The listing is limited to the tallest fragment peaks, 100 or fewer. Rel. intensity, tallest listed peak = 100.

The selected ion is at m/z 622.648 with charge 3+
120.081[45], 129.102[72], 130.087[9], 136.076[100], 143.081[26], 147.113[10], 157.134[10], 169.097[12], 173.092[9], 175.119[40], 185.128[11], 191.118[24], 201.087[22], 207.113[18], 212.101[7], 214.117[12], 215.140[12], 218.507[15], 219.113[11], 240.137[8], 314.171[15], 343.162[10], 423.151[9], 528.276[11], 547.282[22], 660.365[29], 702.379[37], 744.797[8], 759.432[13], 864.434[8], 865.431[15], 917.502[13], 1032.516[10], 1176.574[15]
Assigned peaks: 136.076 imm(Y), 143.081 b2, 157.134 internal LA-CO, 173.092 internal AE-CO, 175.119 y1, 185.128 internal LA, 201.087 internal AE, 214.117 b3, 314.171 internal AEL, 343.162 b4, 423.151 internal YGSD, 547.282 y4, 660.365 y5, 759.432 y6, 917.502 y8, 1032.516 y9, 1176.574 y11
Peptide call: AAAELAYGSDSAVLKEDR
Certainty: low
Runners-up: AAAELAYGSDSAVIKEDR (low)
Leucine and isoleucine cannot be told apart here.
Observed mass: 1864.922 Da

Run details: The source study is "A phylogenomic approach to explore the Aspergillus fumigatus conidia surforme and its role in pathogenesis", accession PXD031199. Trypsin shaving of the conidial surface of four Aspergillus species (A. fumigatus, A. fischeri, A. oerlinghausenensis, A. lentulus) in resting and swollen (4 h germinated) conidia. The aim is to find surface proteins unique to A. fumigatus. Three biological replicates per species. Conditions of this sample: material: conidial surface peptides (trypsin shaving); medium: potato dextrose agar. The digesting enzyme was trypsin. Spectra from Q Exactive HF.